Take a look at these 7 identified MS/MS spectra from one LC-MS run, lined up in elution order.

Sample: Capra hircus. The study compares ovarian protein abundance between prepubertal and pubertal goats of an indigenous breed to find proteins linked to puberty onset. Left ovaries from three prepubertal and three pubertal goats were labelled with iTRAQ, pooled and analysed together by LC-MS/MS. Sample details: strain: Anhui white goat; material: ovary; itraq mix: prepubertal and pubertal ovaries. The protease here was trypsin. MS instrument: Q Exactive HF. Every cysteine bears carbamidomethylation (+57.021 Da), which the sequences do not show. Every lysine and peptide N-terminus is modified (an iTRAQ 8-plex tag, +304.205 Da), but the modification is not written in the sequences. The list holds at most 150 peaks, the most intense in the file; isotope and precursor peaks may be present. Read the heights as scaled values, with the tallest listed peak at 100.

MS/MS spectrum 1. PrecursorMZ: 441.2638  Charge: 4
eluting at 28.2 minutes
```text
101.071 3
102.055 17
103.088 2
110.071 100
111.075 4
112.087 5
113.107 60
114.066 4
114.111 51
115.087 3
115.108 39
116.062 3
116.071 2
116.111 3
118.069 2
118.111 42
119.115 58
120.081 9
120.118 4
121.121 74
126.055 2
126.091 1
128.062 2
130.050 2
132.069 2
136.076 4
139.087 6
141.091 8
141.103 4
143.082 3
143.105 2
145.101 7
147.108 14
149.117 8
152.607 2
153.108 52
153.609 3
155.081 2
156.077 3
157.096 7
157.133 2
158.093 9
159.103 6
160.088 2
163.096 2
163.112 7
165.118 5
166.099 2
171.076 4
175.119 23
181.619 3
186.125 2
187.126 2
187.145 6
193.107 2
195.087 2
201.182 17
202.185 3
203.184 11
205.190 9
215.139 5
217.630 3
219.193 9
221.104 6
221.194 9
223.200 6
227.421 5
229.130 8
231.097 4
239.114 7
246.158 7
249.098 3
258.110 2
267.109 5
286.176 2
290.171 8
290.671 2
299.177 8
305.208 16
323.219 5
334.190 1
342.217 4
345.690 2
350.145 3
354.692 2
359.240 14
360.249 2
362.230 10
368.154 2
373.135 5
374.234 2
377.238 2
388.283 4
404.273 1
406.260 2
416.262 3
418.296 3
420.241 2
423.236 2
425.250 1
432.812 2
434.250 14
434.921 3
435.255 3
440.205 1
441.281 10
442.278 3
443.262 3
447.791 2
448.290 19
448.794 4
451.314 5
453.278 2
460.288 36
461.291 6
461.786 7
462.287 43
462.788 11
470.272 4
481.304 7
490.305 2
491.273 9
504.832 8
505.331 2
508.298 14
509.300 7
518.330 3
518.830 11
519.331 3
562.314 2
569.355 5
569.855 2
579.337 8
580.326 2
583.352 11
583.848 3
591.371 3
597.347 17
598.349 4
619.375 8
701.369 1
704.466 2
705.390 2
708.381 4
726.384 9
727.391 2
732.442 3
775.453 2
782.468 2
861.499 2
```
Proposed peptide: EGKLEHTLAR - 0.99
Elemental formula: C63[13C]14H132N22[15N]2O22
Monoisotopic mass: 1761.0358 Da
Backbone bonds with an ion: 9 of 9
Stretches of unproven order: none
Fragment matches: 102.06: E immonium; 110.07: H immonium; 111.08: H immonium isotope; 112.09: R-NH3 immonium; 113.11: reporter ion; 114.11: reporter ion; 115.11: reporter ion; 116.11: reporter ion; 118.11: reporter ion; 119.12: reporter ion; 120.12: reporter ion; 121.12: reporter ion; 158.09: y1-NH3; 175.12: y1; 187.15: int. TL-CO; 215.14: int. TL; 221.10: int. HT-H2O; 229.13: y2-NH3; 239.11: int. HT; 246.16: y2; 249.10: int. EH-H2O; 267.11: int. EH; 286.18: int. TLA; 290.17: y5-H2O^2+; 290.67: y5-H2O^2+ isotope; 299.18: y5^2+; 342.22: y3-NH3; 350.15: int. EHT-H2O; 354.69: y6-H2O^2+; 359.24: y3; 368.15: int. EHT; 406.26: a1; 420.24: y7^2+; 423.24: int. HTLA; 434.25: b1; 434.92: b6^3+; 435.26: b6^3+ isotope; 442.28: y4-H2O; 443.26: y4-NH3; 453.28: b3-H2O^2+; 460.29: y4; 461.29: y4 isotope; 462.29: b3^2+; 462.79: b3^2+ isotope; 491.27: b2; 518.83: b4^2+; 519.33: b4^2+ isotope; 579.34: y5-H2O; 580.33: y5-NH3; 583.35: b5^2+; 583.85: b5^2+ isotope; 597.35: y5; 598.35: y5 isotope; 708.38: y6-H2O; 726.38: y6; 727.39: y6 isotope

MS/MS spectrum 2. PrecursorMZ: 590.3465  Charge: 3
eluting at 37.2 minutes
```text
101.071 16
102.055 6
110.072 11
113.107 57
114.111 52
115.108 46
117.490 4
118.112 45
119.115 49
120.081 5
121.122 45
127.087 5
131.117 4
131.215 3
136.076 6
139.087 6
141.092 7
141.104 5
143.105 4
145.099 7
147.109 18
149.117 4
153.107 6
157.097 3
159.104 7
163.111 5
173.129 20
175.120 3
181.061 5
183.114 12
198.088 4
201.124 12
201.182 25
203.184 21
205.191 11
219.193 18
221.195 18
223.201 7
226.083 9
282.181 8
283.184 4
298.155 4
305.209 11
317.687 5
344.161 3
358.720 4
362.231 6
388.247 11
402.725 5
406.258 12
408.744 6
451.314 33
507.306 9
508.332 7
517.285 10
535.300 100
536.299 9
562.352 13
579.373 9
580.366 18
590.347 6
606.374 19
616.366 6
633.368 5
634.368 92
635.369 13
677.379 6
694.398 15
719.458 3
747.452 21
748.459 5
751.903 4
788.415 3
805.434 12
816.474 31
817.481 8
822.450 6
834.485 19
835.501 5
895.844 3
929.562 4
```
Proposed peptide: TEVISLQNEK - 0.99
Elemental formula: C63[13C]14H133N19[15N]2O25
Monoisotopic mass: 1768.0192 Da
Backbone bonds with an ion: 9 of 9
Stretches of unproven order: none
Fragment matches: 101.07: Q immonium; 102.06: E immonium; 113.11: reporter ion; 114.11: reporter ion; 115.11: reporter ion; 118.11: reporter ion; 119.12: reporter ion; 121.12: reporter ion; 173.13: int. IS-CO; 183.11: int. IS-H2O; 201.12: int. IS; 305.21: cleaved tag; 402.73: y4-H2O^2+; 406.26: b1; 451.31: y1; 507.31: a2; 517.29: b2-H2O; 535.30: b2; 536.30: b2 isotope; 562.35: y2-H2O; 580.37: y2; 590.35: prec^3+; 606.37: a3; 616.37: b3-H2O; 634.37: b3; 635.37: b3 isotope; 677.38: y3-NH3; 694.40: y3; 719.46: a4; 747.45: b4; 748.46: b4 isotope; 805.43: y4-NH3; 816.47: b5-H2O; 817.48: b5-H2O isotope; 822.45: y4; 834.49: b5; 929.56: b6-H2O

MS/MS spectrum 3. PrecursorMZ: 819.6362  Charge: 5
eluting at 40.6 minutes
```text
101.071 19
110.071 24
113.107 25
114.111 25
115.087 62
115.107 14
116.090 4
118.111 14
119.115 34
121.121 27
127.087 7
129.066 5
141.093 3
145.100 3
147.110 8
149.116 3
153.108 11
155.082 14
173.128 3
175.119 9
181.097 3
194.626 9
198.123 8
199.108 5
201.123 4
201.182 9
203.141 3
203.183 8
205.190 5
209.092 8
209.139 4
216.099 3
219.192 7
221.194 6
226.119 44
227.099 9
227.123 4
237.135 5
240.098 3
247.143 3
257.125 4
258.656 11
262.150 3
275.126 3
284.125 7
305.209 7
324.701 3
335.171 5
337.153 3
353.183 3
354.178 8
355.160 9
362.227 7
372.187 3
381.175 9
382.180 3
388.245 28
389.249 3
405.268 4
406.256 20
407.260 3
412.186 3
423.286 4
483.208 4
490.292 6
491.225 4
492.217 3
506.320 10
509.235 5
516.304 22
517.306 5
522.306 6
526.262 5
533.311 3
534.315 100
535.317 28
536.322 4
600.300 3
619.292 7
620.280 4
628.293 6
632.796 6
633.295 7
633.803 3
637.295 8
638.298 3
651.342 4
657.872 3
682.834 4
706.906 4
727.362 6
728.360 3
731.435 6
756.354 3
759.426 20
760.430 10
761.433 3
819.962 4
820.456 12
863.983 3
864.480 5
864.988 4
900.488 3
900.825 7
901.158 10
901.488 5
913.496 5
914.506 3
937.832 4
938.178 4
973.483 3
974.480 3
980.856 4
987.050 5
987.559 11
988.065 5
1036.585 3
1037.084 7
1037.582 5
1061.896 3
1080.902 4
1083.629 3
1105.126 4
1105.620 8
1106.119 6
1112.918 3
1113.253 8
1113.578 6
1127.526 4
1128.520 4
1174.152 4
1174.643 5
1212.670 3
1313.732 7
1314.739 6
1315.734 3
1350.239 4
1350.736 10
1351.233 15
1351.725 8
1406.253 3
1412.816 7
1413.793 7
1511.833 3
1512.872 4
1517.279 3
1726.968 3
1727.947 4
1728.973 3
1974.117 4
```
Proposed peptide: TQPQPGPEQQPQQHHVFVSQVVTEKEFLSR - 0.99
Elemental formula: C168[13C]14H285N51[15N]2O54
Monoisotopic mass: 4093.1595 Da
Backbone bonds with an ion: 17 of 29
Stretches of unproven order: P3-Q4, P5-G6, P7-Q10, P11-H14, F17-V18, S19-V21, F27-L28
Fragment matches: 101.07: Q immonium; 110.07: H immonium; 113.11: reporter ion; 114.11: reporter ion; 115.11: reporter ion; 118.11: reporter ion; 119.12: reporter ion; 121.12: reporter ion; 175.12: y1; 262.15: y2; 284.13: int. GPE; 305.21: cleaved tag; 354.18: int. QPQ; 355.16: int. PEQ; 381.18: int. PGPE; 382.18: int. PGPE isotope; 406.26: b1; 407.26: b1 isotope; 506.32: a2; 509.24: int. PGPEQ; 516.30: b2-H2O; 517.31: b2-H2O isotope; 522.31: y4; 533.31: y6-H2O^2+; 534.32: b2; 535.32: b2 isotope; 536.32: b2 2nd isotope; 628.29: int. PQQHH; 637.30: int. PGPEQQ; 638.30: int. PGPEQQ isotope; 651.34: y5; 706.91: y9^2+; 727.36: int. PQQHHV; 728.36: int. PQQHHV isotope; 731.44: a4; 759.43: b4; 760.43: b4 isotope; 761.43: b4 2nd isotope; 863.98: y12^2+; 864.48: y12^2+ isotope; 864.99: y12^2+ 2nd isotope; 900.49: y20^3+; 900.83: y20^3+ isotope; 901.16: y20^3+ 2nd isotope; 901.49: y20^3+ 3rd isotope; 913.50: b6; 914.51: b6 isotope; 987.05: y14^2+; 987.56: y14^2+ isotope; 988.07: y14^2+ 2nd isotope; 1036.59: y15^2+; 1037.08: y15^2+ isotope; 1037.58: y15^2+ 2nd isotope; 1083.63: y6; 1105.13: y16^2+; 1105.62: y16^2+ isotope; 1106.12: y16^2+ 2nd isotope; 1212.67: y7; 1313.73: y8; 1314.74: y8 isotope; 1315.73: y8 2nd isotope; 1350.24: y20^2+; 1350.74: y20^2+ isotope; 1351.23: y20^2+ 2nd isotope; 1351.73: y20^2+ 3rd isotope; 1412.82: y9; 1726.97: y12

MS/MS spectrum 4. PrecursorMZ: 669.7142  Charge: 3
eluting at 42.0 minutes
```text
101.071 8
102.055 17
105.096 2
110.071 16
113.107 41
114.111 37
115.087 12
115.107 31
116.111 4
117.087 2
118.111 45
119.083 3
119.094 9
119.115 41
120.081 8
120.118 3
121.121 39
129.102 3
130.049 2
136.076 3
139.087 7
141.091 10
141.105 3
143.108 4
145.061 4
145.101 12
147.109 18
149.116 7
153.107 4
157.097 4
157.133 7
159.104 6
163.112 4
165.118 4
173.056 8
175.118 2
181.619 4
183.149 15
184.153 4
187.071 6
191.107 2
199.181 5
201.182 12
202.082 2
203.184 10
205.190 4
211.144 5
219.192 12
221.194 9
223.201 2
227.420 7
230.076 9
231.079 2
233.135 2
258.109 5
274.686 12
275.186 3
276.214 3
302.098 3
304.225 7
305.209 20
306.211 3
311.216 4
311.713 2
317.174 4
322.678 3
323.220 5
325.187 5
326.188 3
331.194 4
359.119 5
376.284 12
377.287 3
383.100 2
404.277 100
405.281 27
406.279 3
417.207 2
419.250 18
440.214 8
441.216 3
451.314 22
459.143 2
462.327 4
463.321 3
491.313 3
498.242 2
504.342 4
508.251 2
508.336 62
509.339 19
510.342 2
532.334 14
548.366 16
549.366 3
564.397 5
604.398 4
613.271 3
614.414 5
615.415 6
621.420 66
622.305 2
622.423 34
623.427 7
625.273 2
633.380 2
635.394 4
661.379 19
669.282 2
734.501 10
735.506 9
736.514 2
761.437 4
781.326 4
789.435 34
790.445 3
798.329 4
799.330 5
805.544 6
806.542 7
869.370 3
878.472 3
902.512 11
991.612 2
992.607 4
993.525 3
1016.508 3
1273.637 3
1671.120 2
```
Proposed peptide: NLEQILNGGESPK - 0.99
Elemental formula: C73[13C]14H147N23[15N]2O28
Monoisotopic mass: 2006.1258 Da
Backbone bonds with an ion: 9 of 12
Stretches of unproven order: L6-N7, G8-E10
Fragment matches: 101.07: Q immonium; 102.06: E immonium; 113.11: reporter ion; 114.11: reporter ion; 115.11: reporter ion; 116.11: reporter ion; 118.11: reporter ion; 119.12: reporter ion; 120.12: reporter ion; 121.12: reporter ion; 274.69: y2^2+; 275.19: y2^2+ isotope; 305.21: cleaved tag; 306.21: cleaved tag isotope; 419.25: b1; 451.31: y1; 504.34: a2; 532.33: b2; 548.37: y2; 549.37: y2 isotope; 633.38: a3; 635.39: y3; 661.38: b3; 761.44: a4; 789.44: b4; 790.45: b4 isotope; 878.47: y6; 902.51: b5

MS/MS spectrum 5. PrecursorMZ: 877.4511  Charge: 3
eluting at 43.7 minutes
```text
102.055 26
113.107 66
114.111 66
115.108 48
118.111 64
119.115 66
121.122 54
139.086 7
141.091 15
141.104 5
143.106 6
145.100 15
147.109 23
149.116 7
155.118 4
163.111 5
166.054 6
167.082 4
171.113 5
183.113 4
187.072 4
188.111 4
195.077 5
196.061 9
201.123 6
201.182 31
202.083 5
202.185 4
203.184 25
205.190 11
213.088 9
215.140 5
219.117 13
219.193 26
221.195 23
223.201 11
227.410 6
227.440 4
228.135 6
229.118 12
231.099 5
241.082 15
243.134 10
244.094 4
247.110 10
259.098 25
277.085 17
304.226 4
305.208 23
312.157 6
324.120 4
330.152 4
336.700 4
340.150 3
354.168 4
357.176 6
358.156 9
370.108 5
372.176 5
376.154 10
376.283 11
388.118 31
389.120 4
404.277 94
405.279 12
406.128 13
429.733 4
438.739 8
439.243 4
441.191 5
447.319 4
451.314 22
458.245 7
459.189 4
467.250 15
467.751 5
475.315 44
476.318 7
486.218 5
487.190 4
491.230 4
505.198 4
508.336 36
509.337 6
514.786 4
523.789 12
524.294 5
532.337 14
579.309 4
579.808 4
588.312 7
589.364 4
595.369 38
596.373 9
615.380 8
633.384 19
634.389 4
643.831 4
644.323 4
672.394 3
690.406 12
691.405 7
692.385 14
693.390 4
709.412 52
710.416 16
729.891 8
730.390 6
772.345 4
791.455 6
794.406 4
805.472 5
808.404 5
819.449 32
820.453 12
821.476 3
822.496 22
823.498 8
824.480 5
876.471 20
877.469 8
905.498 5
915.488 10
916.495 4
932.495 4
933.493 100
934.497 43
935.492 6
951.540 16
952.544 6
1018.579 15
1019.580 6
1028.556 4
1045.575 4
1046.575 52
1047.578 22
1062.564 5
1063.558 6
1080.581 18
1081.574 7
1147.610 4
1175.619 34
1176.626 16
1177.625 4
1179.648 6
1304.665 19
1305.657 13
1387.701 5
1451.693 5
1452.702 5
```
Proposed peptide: VAGTGEGGLEEM[+15.9949]VEELNSGK - 0.99
Elemental formula: C96[13C]14H184N28[15N]2O41S
Monoisotopic mass: 2629.3366 Da
Backbone bonds with an ion: 18 of 19
Stretches of unproven order: none
Fragment matches: 102.06: E immonium; 113.11: reporter ion; 114.11: reporter ion; 115.11: reporter ion; 118.11: reporter ion; 119.12: reporter ion; 121.12: reporter ion; 171.11: int. GL; 187.07: int. GE; 201.12: int. VE-CO; 202.08: int. NS; 215.14: int. LE-CO; 219.12: int. M[+15.9949]V-CO; 228.14: int. LN; 229.12: int. VE; 243.13: int. LE; 244.09: int. GEG; 247.11: int. M[+15.9949]V; 277.09: int. EM[+15.9949]; 357.18: int. ELN; 372.18: int. LEE; 376.15: int. EM[+15.9949]V; 376.28: a1; 388.12: int. EEM[+15.9949]-H2O; 389.12: int. EEM[+15.9949]-H2O isotope; 404.28: b1; 405.28: b1 isotope; 406.13: int. EEM[+15.9949]; 447.32: a2; 451.31: y1; 475.32: b2; 476.32: b2 isotope; 486.22: int. EELN; 505.20: int. EEM[+15.9949]V; 508.34: y2; 509.34: y2 isotope; 532.34: b3; 595.37: y3; 596.37: y3 isotope; 615.38: b4-H2O; 633.38: b4; 634.39: b4 isotope; 672.39: b5-H2O; 690.41: b5; 691.41: y4-H2O; 692.39: y4-NH3; 693.39: y4-NH3 isotope; 709.41: y4; 710.42: y4 isotope; 791.46: a6; 805.47: y5-NH3; 819.45: b6; 820.45: b6 isotope; 822.50: y5; 823.50: y5 isotope; 905.50: a8; 915.49: b8-H2O; 916.50: b8-H2O isotope; 933.49: b8; 934.50: b8 isotope; 935.49: b8 2nd isotope; 951.54: y6; 952.54: y6 isotope; 1018.58: a9; 1019.58: a9 isotope; 1028.56: b9-H2O; 1046.58: b9; 1047.58: b9 isotope; 1062.56: y7-H2O; 1063.56: y7-NH3; 1080.58: y7; 1175.62: b10; 1176.63: b10 isotope; 1177.63: b10 2nd isotope; 1179.65: y8; 1304.67: b11; 1305.66: b11 isotope; 1387.70: b12-CH4SO; 1451.69: b12; 1452.70: b12 isotope

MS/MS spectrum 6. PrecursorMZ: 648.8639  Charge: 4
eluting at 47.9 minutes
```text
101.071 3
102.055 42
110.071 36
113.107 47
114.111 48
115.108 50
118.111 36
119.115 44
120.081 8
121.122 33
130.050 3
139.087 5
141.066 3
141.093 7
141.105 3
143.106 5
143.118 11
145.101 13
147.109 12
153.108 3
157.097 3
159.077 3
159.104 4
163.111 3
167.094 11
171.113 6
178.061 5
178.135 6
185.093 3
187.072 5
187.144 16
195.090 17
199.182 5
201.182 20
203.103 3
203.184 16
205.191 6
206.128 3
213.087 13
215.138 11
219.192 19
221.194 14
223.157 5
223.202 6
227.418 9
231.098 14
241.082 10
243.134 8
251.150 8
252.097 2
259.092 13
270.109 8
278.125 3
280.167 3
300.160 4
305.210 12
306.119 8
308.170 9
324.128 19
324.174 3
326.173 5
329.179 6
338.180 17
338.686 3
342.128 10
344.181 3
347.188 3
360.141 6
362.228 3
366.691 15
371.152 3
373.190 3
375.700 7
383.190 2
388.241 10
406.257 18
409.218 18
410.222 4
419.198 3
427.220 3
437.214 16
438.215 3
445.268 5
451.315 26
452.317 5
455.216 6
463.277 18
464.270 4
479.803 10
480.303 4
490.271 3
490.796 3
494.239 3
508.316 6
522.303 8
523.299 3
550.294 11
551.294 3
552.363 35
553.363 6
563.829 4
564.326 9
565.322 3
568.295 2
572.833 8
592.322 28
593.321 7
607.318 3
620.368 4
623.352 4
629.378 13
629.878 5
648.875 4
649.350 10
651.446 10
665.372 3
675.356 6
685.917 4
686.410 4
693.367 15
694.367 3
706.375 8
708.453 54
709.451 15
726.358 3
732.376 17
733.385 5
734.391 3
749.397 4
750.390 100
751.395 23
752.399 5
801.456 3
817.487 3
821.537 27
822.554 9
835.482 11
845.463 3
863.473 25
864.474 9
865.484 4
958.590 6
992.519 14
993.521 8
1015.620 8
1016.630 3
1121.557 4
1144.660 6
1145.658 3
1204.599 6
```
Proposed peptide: TGETGIEETILEGHLGVTK - 0.99
Elemental formula: C99[13C]14H190N28[15N]2O38
Monoisotopic mass: 2591.4268 Da
Backbone bonds with an ion: 17 of 18
Species: Capra hircus
Stretches of unproven order: G16-V17
Fragment matches: 102.06: E immonium; 110.07: H immonium; 113.11: reporter ion; 114.11: reporter ion; 115.11: reporter ion; 118.11: reporter ion; 119.12: reporter ion; 121.12: reporter ion; 141.07: int. TG-H2O; 143.12: int. GI-CO; 157.10: int. GV; 159.08: int. TG; 171.11: int. GI; 187.07: int. GE; 187.14: int. TI-CO; 203.10: int. ET-CO; 213.09: int. ET-H2O; 215.14: int. TI; 231.10: int. ET; 241.08: int. EE-H2O; 243.13: int. IE; 251.15: int. HL; 259.09: int. EE; 305.21: cleaved tag; 306.12: int. EGH-H2O; 308.17: int. GHL; 324.13: int. EGH; 326.17: int. ETI-H2O; 342.13: int. EET-H2O; 344.18: int. ETI; 360.14: int. EET; 406.26: b1; 437.21: int. LEGH; 438.22: int. LEGH isotope; 445.27: b2-H2O; 451.32: y1; 452.32: y1 isotope; 463.28: b2; 479.80: y6^2+; 480.30: y6^2+ isotope; 508.32: y7^2+; 552.36: y2; 553.36: y2 isotope; 563.83: y8-H2O^2+; 564.33: a3; 572.83: y8^2+; 592.32: b3; 593.32: b3 isotope; 620.37: y9-H2O^2+; 629.38: y9^2+; 629.88: y9^2+ isotope; 665.37: a4; 675.36: b4-H2O; 685.92: y10^2+; 693.37: b4; 694.37: b4 isotope; 708.45: y4; 709.45: y4 isotope; 732.38: b5-H2O; 733.39: b5-H2O isotope; 734.39: b5-H2O 2nd isotope; 750.39: b5; 751.40: b5 isotope; 752.40: b5 2nd isotope; 821.54: y5; 835.48: a6; 845.46: b6-H2O; 863.47: b6; 864.47: b6 isotope; 865.48: b6 2nd isotope; 958.59: y6; 992.52: b7; 993.52: b7 isotope; 1015.62: y7; 1016.63: y7 isotope; 1121.56: b8; 1144.66: y8; 1145.66: y8 isotope; 1204.60: b9-H2O

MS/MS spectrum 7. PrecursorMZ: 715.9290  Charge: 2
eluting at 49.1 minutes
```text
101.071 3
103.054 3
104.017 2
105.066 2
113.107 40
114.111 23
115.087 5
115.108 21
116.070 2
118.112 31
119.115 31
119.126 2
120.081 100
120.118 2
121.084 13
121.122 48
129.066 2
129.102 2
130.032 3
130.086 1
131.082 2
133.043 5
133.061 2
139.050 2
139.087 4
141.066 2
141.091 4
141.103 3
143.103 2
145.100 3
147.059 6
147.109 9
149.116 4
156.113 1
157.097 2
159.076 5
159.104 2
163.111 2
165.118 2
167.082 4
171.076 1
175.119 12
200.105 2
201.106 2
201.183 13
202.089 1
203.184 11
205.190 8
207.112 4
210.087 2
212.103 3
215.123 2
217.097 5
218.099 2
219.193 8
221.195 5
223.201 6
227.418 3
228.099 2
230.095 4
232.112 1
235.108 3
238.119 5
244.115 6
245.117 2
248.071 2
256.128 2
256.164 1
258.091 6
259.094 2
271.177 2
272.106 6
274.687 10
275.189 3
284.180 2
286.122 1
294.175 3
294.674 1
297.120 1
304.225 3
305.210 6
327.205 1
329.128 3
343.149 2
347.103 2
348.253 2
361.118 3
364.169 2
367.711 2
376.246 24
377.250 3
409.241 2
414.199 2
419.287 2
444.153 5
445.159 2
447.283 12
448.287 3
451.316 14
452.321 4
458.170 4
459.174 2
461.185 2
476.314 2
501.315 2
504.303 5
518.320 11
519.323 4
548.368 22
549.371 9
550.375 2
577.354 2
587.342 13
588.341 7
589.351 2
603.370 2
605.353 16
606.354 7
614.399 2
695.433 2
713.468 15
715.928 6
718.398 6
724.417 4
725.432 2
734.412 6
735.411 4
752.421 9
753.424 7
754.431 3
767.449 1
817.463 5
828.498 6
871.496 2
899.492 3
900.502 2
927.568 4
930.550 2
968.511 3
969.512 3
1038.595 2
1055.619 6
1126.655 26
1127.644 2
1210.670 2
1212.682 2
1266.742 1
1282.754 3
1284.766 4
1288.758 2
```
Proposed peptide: AQVDVLAAALR - 0.99
Elemental formula: C56[13C]7H111N18[15N]O18
Monoisotopic mass: 1429.8560 Da
Backbone bonds with an ion: 7 of 10
Stretches of unproven order: A7-L10
Fragment matches: 101.07: Q immonium; 113.11: reporter ion; 114.11: reporter ion; 115.11: reporter ion; 118.11: reporter ion; 119.12: reporter ion; 120.12: reporter ion; 121.12: reporter ion; 175.12: y1; 256.16: int. LAA; 271.18: y2-NH3; 305.21: cleaved tag; 327.21: int. LAAA; 348.25: a1; 376.25: b1; 377.25: b1 isotope; 476.31: a2; 501.32: y5; 504.30: b2; 603.37: b3; 614.40: y6; 713.47: y7; 718.40: b4; 817.46: b5; 828.50: y8; 927.57: y9; 930.55: b6; 1038.60: y10-NH3; 1055.62: y10; 1126.66: b9-NH3